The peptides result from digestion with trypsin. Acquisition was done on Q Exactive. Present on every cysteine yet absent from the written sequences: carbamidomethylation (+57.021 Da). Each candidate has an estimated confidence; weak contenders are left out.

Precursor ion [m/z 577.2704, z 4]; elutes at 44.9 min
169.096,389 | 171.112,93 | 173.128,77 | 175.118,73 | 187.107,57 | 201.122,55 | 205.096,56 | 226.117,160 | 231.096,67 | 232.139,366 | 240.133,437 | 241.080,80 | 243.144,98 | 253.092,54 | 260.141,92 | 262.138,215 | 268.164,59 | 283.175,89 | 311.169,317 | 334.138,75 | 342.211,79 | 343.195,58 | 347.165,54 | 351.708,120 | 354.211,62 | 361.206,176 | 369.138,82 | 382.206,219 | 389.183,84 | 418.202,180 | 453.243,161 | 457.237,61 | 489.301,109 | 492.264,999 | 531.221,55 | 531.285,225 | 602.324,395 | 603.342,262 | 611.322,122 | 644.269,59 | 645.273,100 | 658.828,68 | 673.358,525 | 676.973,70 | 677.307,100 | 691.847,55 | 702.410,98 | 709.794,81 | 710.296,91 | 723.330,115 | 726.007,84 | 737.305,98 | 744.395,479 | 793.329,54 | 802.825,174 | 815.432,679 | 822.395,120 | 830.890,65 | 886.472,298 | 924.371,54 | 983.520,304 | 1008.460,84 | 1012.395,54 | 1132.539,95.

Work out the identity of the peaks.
{"y2": 262.14, "y3": 361.21, "y4": 489.30, "y5": 603.34, "y6": 702.41, "y6²⁺": 351.71, "y10": 1132.54, "y12²⁺": 691.85, "y14²⁺": 830.89, "b2": 260.14, "b3": 389.18, "b7": 924.37, "b8²⁺": 531.22, "b10²⁺": 645.27, "b11²⁺": 709.79, "b13²⁺": 802.83, "y3-H2O": 343.20, "b11²⁺ 13C": 710.30}

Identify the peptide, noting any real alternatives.
MKEEQYDHLDEADVNKVDK
Assignment confidence: high

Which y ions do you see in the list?
y2, y3, y4, y5, y6, y10, y12 and y14.

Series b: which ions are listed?
b2, b3, b7, b8, b10, b11 and b13.

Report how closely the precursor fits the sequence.
The m/z should be 577.2706 in theory, so the error is -0.3 ppm.

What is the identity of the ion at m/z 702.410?
That's y6 at m/z 702.410, in other words the last 6 residues (VNKVDK), charge 1+.